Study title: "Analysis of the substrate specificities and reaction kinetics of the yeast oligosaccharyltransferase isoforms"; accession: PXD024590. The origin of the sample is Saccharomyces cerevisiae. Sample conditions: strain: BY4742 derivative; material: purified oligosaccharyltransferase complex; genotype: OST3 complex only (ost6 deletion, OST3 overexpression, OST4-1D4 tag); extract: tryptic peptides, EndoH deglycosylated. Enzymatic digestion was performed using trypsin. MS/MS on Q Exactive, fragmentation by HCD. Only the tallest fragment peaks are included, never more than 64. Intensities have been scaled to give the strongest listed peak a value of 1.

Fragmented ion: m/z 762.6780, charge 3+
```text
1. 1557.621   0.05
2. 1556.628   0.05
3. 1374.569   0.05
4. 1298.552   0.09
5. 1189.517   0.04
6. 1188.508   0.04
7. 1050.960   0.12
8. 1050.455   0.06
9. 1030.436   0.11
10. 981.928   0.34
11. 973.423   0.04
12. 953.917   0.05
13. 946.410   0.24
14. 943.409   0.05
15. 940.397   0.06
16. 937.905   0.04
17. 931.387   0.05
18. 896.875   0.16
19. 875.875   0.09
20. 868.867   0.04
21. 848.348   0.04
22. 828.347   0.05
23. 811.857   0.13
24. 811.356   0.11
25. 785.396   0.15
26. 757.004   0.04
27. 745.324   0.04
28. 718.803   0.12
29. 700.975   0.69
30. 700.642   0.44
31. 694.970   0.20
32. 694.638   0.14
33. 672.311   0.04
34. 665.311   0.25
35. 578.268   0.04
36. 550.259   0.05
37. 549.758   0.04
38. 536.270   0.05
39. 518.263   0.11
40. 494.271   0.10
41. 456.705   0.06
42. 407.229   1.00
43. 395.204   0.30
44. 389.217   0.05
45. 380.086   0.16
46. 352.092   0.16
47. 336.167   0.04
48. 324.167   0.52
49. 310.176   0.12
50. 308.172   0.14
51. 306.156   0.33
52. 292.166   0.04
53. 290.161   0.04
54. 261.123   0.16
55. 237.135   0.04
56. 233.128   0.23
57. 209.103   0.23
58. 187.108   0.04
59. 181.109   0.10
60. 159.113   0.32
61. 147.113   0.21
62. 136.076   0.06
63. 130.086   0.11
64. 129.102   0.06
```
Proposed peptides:
- SVHAVHSH(cam)ADGTSYDEEPYK: 0.35
Observed mass: 2285.012 Da
Fragment matches:
```text
1. 1557.621   0.05 <n/a>
2. 1556.628   0.05 <n/a>
3. 1374.569   0.05 <y12>
4. 1298.552   0.09 <n/a>
5. 1189.517   0.04 <y10 13C>
6. 1188.508   0.04 <y10>
7. 1050.960   0.12 <y18²⁺ 13C>
8. 1050.455   0.06 <y18²⁺>
9. 1030.436   0.11 <y8>
10. 981.928   0.34 <y17²⁺>
11. 973.423   0.04 <y17-NH3²⁺>
12. 953.917   0.05 <n/a>
13. 946.410   0.24 <y16²⁺>
14. 943.409   0.05 <y7>
15. 940.397   0.06 <b17²⁺>
16. 937.905   0.04 <y16-NH3²⁺>
17. 931.387   0.05 <b17-H2O²⁺>
18. 896.875   0.16 <y15²⁺>
19. 875.875   0.09 <b16²⁺>
20. 868.867   0.04 <n/a>
21. 848.348   0.04 <n/a>
22. 828.347   0.05 <y14²⁺>
23. 811.857   0.13 <b15²⁺ 13C>
24. 811.356   0.11 <b15²⁺>
25. 785.396   0.15 <n/a>
26. 757.004   0.04 <precursor-NH3³⁺>
27. 745.324   0.04 <n/a>
28. 718.803   0.12 <n/a>
29. 700.975   0.69 <y18³⁺ 13C>
30. 700.642   0.44 <y18³⁺>
31. 694.970   0.20 <n/a>
32. 694.638   0.14 <n/a>
33. 672.311   0.04 <b13²⁺>
34. 665.311   0.25 <y5>
35. 578.268   0.04 <b11²⁺>
36. 550.259   0.05 <b10²⁺ 13C>
37. 549.758   0.04 <b10²⁺>
38. 536.270   0.05 <y4>
39. 518.263   0.11 <y4-H2O>
40. 494.271   0.10 <b5>
41. 456.705   0.06 <n/a>
42. 407.229   1.00 <y3>
43. 395.204   0.30 <b4>
44. 389.217   0.05 <y3-H2O>
45. 380.086   0.16 <n/a>
46. 352.092   0.16 <n/a>
47. 336.167   0.04 <n/a>
48. 324.167   0.52 <b3>
49. 310.176   0.12 <y2>
50. 308.172   0.14 <int(VHA)>
51. 306.156   0.33 <b3-H2O>
52. 292.166   0.04 <y2-H2O>
53. 290.161   0.04 <n/a>
54. 261.123   0.16 <int(PY)>
55. 237.135   0.04 <int(VH)>
56. 233.128   0.23 <int(PY-CO)>
57. 209.103   0.23 <int(HA)>
58. 187.108   0.04 <b2>
59. 181.109   0.10 <int(HA-CO)>
60. 159.113   0.32 <a2>
61. 147.113   0.21 <y1>
62. 136.076   0.06 <Y immonium>
63. 130.086   0.11 <y1-NH3>
64. 129.102   0.06 <y1-H2O>
```